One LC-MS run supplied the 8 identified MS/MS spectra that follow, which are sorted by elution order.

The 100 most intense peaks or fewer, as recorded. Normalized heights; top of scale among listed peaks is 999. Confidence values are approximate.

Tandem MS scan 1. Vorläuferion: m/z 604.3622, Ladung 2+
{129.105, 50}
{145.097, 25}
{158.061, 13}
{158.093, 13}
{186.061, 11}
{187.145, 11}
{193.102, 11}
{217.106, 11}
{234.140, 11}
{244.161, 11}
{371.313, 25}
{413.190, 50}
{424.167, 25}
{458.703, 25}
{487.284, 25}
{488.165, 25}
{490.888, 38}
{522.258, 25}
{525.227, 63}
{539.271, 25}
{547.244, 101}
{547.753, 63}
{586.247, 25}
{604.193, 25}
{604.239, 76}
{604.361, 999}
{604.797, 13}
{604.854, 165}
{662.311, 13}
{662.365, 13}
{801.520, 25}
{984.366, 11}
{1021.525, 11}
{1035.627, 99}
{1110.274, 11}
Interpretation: TAPHSTIKKPK [fairly confident]
Calculated mass: 1206.7085 Da
Precursor mass error: +1.2 ppm
Explained intensity: 54%
Residues whose order the peaks leave open: T1-A2, P3-H4, S5-K9, P10-K11
Fragment ions: y(2) (244.161); y(7) (801.520); y(9) (1035.627); a(2) (145.097); prec(2+) (604.361)

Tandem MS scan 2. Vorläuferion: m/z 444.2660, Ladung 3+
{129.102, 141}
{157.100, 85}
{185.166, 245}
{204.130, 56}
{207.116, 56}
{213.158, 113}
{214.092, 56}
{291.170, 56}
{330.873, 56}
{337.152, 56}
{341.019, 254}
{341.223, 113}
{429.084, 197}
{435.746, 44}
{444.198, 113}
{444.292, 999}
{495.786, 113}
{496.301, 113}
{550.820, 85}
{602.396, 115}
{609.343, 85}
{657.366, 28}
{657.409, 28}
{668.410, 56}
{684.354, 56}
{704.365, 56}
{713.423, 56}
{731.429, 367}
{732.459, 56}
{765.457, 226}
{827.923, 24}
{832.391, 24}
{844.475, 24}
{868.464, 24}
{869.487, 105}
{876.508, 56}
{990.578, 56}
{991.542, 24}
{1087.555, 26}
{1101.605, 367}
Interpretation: IVQPQPHLLASK [fairly confident]
Calculated mass: 1329.7769 Da
Precursor mass error: -0.5 ppm
Explained intensity: 34%
Residues whose order the peaks leave open: P4-Q5, H7-K12
Fragment ions: y(6) (668.410); y(7) (765.457); y(9) (990.578); y(9)(2+) (495.786); y(11)(2+) (609.343); b(2) (213.158); b(3) (341.223); y(1)-H2O (129.102); y(8)-NH3 (876.508); y(10)-NH3 (1101.605); y(10)-H2O(2+) (550.820); a(2) (185.166)

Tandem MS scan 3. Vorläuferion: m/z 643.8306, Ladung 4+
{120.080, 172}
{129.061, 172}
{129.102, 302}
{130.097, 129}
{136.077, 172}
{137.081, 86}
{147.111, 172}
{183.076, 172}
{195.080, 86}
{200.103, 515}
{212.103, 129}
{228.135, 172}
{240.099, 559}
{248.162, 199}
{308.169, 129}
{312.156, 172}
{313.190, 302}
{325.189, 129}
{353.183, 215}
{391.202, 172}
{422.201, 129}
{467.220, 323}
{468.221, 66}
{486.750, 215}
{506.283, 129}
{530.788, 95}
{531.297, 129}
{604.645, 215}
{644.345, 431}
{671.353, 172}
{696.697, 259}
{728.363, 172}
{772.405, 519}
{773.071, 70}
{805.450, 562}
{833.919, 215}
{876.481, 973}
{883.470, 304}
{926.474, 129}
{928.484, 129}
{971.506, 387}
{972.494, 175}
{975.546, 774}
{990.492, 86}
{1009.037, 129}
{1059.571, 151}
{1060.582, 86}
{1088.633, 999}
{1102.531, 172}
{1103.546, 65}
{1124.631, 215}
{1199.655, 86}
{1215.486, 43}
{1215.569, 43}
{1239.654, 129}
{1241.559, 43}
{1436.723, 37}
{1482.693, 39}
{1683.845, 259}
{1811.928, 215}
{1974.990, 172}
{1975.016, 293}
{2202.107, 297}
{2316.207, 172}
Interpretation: EQLNLYKDNSQDLKNFQFVTK [confident]
Calculated mass: 2571.2969 Da
Precursor mass error: -1.4 ppm
Explained intensity: 35%
Residues whose order the peaks leave open: E1-Q2, D8-Q11, N15-V19
Fragment ions: y(1) (147.111); y(2) (248.162); y(7) (883.470); y(8)(2+) (506.283); y(9) (1124.631); y(10) (1239.654); y(14) (1683.845); y(15) (1811.928); y(15)(3+) (604.645); y(16) (1974.990); y(17)(3+) (696.697); y(18) (2202.107); y(19)(3+) (772.405); y(1)-H2O (129.102); y(14)-NH3(2+) (833.919); b(2)-H2O (240.099); b(3)-H2O (353.183); b(4)-H2O (467.220); imm F (120.080); imm Y (136.077); b(4)-H2O iso1 (468.221)
Further peaks fit a co-eluting peptide: AQLVAPVEYLGK [z=2] - b(2) (200.103); y(7) (805.450); y(8) (876.481); y(9) (975.546); y(10) (1088.633)

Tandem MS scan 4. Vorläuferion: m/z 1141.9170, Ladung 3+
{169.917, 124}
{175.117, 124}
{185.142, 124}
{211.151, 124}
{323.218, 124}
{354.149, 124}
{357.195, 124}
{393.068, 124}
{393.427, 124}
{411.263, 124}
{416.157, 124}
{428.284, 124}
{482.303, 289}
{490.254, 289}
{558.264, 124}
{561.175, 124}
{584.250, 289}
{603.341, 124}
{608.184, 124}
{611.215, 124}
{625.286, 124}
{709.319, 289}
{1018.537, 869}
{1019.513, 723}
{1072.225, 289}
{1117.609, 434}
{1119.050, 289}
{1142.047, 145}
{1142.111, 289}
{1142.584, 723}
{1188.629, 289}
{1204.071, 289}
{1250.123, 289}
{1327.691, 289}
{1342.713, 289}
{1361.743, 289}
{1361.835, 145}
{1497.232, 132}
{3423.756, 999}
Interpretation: IPSLAPHFGEPSKGPFNTETQAVPVIGYGGAER [fairly confident]
Calculated mass: 3422.7259 Da
Precursor mass error: +1.0 ppm
Explained intensity: 38%
Residues whose order the peaks leave open: I1-L4, P6-K13, G14-Q21, P24-I26, G27-E32
Fragment ions: y(1) (175.117); y(7) (709.319); y(10) (1018.537); y(11) (1117.609); y(12) (1188.629); b(4) (411.263); b(5) (482.303); b(13) (1361.743); y(3)-H2O (357.195); prec (3423.756)

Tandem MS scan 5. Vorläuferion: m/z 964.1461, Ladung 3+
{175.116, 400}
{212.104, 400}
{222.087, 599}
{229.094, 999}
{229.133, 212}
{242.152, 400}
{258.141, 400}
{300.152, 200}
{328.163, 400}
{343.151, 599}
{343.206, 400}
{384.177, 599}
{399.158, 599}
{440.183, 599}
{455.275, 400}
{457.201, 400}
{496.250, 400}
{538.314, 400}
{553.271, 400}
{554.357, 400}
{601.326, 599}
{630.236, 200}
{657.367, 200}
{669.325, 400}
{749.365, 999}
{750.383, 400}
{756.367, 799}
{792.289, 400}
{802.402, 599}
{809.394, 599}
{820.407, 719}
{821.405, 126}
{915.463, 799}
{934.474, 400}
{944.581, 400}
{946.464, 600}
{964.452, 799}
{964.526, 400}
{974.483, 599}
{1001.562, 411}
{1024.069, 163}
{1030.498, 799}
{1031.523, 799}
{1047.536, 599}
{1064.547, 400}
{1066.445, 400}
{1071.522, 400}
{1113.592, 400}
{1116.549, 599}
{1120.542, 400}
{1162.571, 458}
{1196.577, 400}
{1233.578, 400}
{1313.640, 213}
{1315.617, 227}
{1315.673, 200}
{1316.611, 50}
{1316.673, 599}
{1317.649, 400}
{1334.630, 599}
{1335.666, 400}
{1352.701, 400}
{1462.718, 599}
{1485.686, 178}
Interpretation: VSSMLHFIDPSTLQTADLNAPQYWR [confident]
Calculated mass: 2889.4120 Da
Precursor mass error: +1.6 ppm
Explained intensity: 31%
Residues whose order the peaks leave open: V1-H6, P10-T12, L18-N19, P21-W24
Fragment ions: y(1) (175.116); y(5) (749.365); y(6) (820.407); y(8) (1047.536); y(9) (1162.571); y(10) (1233.578); y(11) (1334.630); y(12) (1462.718); b(6)(2+) (328.163); b(7) (802.402); b(8) (915.463); b(9) (1030.498); b(12) (1315.617); b(20)(2+) (1071.522); y(11)-NH3 (1317.649); b(11)-H2O (1196.577); ADL internal (300.152); y(6) iso1 (821.405); b(12) iso1 (1316.611)

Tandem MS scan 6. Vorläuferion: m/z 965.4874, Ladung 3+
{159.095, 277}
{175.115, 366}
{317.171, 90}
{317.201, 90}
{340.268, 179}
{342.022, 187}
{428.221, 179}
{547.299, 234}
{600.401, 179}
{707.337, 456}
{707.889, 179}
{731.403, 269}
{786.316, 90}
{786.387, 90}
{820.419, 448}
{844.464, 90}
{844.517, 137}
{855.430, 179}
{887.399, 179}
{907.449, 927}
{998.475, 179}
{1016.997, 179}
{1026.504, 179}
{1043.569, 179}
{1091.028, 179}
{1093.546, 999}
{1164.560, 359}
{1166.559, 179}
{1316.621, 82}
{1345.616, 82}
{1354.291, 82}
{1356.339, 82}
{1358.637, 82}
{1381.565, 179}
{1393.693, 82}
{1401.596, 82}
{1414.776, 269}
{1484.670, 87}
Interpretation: LLLFLDEPTSGLDSQTAWSIC[+57.0215]QLMR [fairly confident]
Calculated mass: 2893.4354 Da
Precursor mass error: +1.7 ppm
Explained intensity: 51%
Residues whose order the peaks leave open: L1-L5, D6-S14, Q15-T16, Q22-M24
Fragment ions: y(1) (175.115); y(4) (547.299); y(5) (707.337); y(6) (820.419); y(7) (907.449); y(8) (1093.546); y(9) (1164.560); y(11) (1393.693); b(5) (600.401); y(18)-H2O(2+) (1016.997)

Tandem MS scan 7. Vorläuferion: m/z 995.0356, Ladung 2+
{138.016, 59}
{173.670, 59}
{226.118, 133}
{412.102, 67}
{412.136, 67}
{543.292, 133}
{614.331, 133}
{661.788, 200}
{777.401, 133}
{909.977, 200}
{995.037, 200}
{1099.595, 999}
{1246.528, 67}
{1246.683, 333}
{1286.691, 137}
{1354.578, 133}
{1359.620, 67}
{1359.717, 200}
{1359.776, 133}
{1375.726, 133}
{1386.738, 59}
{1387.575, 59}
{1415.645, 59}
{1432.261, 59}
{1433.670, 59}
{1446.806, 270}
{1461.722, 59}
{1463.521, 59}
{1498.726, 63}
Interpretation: LGPQFSLFPQFIYYLR [fairly confident]
Calculated mass: 1988.0560 Da
Precursor mass error: +0.3 ppm
Explained intensity: 58%
Residues whose order the peaks leave open: L1-G2, P3-F5, S6-L7, P9-I12, Y13-R16
Fragment ions: y(4) (614.331); y(8) (1099.595); y(9) (1246.683); y(11) (1446.806); y(14)(2+) (909.977); b(5) (543.292); b(12) (1375.726); prec(2+) (995.037); PQ internal (226.118)

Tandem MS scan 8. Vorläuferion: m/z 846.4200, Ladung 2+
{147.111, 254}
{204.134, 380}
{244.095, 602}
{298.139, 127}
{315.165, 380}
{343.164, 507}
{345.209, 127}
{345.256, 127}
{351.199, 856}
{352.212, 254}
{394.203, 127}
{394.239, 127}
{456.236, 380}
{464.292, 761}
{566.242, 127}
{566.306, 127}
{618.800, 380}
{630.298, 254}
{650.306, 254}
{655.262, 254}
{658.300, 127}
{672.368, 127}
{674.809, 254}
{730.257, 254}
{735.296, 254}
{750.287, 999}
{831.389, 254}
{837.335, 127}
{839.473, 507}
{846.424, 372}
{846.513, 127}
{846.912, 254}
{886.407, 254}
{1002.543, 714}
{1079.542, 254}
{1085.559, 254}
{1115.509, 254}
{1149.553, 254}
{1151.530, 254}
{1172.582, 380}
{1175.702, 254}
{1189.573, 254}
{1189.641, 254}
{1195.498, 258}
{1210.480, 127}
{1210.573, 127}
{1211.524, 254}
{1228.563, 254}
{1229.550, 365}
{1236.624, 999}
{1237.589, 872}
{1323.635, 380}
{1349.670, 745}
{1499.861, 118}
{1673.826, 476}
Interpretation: QDVLSM[+15.9949]YFDIIFGK [confident]
Calculated mass: 1690.8276 Da
Precursor mass error: -1.3 ppm
Explained intensity: 47%
Residues whose order the peaks leave open: Q1-D2, F8-I10
Fragment ions: y(1) (147.111); y(2) (204.134); y(3) (351.199); y(4) (464.292); y(7) (839.473); y(8) (1002.543); y(9) (1149.553); y(10) (1236.624); y(10)(2+) (618.800); y(11) (1349.670); b(2) (244.095); b(3) (343.164); b(10) (1228.563); b(10)-NH3 (1211.524); b(11)-H2O (1323.635); a(3) (315.165); prec(2+) (846.424)

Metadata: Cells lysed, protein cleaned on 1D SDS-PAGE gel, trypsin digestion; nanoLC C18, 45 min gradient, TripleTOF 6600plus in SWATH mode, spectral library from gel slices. Recorded for this sample: organism: Schwanniomyces etchellsii; strain: CECT 11406; material: yeast cells. The peptides come from proteins digested with trypsin. The instrument was TripleTOF 6600+.